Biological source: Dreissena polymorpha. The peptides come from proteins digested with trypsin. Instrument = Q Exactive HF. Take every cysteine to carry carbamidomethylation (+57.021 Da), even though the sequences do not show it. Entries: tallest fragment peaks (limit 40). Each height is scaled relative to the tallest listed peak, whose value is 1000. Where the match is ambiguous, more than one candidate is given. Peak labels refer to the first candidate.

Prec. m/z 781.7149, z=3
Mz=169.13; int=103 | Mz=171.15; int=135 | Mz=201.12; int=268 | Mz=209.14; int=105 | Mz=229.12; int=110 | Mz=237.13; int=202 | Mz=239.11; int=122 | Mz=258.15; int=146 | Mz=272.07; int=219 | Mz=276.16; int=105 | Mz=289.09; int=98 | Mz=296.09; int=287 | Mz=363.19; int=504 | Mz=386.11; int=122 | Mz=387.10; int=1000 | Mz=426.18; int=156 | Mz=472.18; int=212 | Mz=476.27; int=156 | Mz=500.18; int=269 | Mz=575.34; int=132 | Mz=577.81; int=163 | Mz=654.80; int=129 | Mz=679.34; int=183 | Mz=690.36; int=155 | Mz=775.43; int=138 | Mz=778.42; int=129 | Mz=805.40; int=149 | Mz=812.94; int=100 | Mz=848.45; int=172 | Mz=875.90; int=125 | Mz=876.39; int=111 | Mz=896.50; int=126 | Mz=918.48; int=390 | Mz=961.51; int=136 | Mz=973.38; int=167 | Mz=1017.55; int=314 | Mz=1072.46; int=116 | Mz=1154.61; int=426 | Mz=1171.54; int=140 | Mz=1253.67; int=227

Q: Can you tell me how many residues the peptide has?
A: 21 amino acid residues.

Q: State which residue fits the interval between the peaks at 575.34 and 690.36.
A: A residue mass of 115.03, that of aspartate (D), matches the observed gap of 115.02.

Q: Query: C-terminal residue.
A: Lysine, written K.

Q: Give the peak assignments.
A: y2+ (276.16); y3+ (363.19); y4+ (476.27); y5+ (575.34); y6+ (690.36); y7+ (805.40); y8+ (918.48); y9+ (1017.55); y10+ (1154.61); y10++ (577.81); y11+ (1253.67); y15++ (812.94); y16++ (848.45); b2+ (289.09); y2-H2O+ (258.15); y18-H2O++ (961.51); b2-NH3+ (272.07); b3-H2O+ (386.11); b3-NH3+ (387.10); b4-NH3+ (500.18); b9-H2O+ (973.38); b10-H2O+ (1072.46); b11-H2O+ (1171.54); b12-H2O++ (654.80); b16-H2O++ (875.90); b16-NH3++ (876.39); internal-IS (201.12); internal-VH-CO (209.14); internal-DL (229.12); internal-VH (237.13)

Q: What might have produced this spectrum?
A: QCDLMATNGVVHVIDDVISEK
ID confidence: near certain, 99%

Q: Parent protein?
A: FAS1 domain-containing protein (DPMN_084567, A0A9D3YET0), residues 755 to 775; number of other genes with the same peptide: 1.

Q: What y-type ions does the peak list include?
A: y2, y3, y4, y5, y6, y7, y8, y9, y10, y11, y15 and y16.

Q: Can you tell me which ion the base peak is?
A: Ion: b3-NH3+. m/z: 387.10. Corresponds to the first 3 residues (QCD), charge 1+ after loss of ammonia.

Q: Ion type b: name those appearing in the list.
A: b2.